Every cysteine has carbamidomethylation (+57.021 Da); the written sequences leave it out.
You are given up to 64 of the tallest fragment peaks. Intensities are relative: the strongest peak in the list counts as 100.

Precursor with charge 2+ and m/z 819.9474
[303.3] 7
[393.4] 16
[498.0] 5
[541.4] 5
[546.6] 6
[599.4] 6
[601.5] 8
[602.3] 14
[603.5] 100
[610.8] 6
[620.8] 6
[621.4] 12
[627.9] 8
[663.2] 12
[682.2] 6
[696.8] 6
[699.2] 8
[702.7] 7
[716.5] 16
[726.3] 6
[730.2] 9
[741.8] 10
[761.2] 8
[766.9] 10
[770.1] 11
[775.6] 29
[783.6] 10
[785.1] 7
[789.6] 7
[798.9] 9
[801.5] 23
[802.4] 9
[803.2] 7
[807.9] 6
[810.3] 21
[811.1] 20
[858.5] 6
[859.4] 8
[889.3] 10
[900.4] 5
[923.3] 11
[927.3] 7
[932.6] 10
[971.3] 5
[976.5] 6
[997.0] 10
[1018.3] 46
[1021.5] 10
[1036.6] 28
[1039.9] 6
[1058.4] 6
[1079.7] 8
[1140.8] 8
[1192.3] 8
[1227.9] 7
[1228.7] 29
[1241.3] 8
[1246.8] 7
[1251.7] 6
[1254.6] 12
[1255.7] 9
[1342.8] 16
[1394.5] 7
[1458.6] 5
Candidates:
* FVSILM(ox)ESIPLPDR(+6) | 99%
Elemental formula: C68[13C]6H121N17O22S
Calculated mass: 1637.8794 Da
Matched intensity: 28%
Cleavages seen: 5 of 13
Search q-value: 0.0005
Stretches of unproven order: F1-L5, E7-S8, P10-L11, P12-R14
Fragment annotation: 393.4: y3 | 603.5: y5 | 716.5: y6 | 932.6: y8 | 1036.6: b9 | 1079.7: y9 | 1228.7: b11-H2O | 1246.8: b11

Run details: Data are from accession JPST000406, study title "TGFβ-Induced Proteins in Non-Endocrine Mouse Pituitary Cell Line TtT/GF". The analysed material came from Mus musculus. Sample details: strain: TtT/GF; material: cultured cells; silac mix: vehicle (light) and TGFβ (heavy); fraction: fraction 4. Protein digestion was performed with trypsin. Mass spectrometer used: LTQ Orbitrap. Fragment m/z values are accurate only to about 0.5.